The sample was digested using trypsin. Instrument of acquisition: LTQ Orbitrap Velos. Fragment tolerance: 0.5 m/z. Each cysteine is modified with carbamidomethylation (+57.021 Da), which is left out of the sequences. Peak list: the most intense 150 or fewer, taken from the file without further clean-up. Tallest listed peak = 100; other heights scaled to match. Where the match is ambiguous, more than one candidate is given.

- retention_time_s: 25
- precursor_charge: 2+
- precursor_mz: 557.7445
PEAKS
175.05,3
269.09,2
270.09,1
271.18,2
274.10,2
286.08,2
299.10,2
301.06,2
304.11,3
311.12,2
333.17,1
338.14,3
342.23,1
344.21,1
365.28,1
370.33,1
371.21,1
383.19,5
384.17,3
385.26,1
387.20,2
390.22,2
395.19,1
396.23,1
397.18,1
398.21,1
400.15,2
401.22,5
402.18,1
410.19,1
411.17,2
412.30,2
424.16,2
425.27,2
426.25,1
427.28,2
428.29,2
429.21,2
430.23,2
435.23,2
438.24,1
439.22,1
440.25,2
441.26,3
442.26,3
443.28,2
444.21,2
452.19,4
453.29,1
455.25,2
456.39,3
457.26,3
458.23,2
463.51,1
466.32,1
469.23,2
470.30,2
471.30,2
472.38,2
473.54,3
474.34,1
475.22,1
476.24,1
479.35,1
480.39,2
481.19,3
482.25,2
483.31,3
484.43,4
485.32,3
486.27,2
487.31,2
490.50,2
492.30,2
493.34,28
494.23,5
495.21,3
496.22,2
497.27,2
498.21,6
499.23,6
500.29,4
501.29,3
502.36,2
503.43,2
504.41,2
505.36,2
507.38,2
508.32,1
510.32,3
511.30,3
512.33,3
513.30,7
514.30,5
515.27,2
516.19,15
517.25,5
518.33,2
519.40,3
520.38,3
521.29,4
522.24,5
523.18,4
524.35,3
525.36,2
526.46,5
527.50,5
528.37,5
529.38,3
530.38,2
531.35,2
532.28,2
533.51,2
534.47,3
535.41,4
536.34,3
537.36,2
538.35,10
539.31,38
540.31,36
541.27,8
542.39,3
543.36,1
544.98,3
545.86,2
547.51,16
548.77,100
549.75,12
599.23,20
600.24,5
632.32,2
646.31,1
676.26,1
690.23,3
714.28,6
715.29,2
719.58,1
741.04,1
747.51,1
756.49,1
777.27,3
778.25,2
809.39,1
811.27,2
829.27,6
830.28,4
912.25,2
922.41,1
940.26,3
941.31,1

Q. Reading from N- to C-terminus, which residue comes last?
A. Arginine (R)

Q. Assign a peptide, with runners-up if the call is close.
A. ERDDFNYR - near certain

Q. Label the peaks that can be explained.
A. 548.77 [prec-H2O^2]; 493.34 [y7^2]; 599.23 [y4]; 516.19 [b4]; 829.27 [y6]; 498.21 [b4-H2O]; 714.28 [y5]; 600.24 [y4 iso1]; 401.22 [b3]; 517.25 [b4 iso1]; 383.19 [b3-H2O]; 452.19 [y3]; 830.28 [y6 iso1]; 175.05 [y1]; 940.26 [b7]; 338.14 [y2]; 777.27 [b6]; 715.29 [y5 iso1]; 811.27 [y6-H2O]; 286.08 [b2]; 778.25 [b6 iso1]; 402.18 [b3 iso1]; 941.31 [b7 iso1]; 453.29 [y3 iso1]

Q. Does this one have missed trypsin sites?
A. 1; cleavage was missed after R2.

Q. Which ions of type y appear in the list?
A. y1, y2, y3, y4, y5, y6 and y7.

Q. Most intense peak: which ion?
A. That's prec-H2O^2 at m/z 548.77, in other words the whole peptide after loss of water.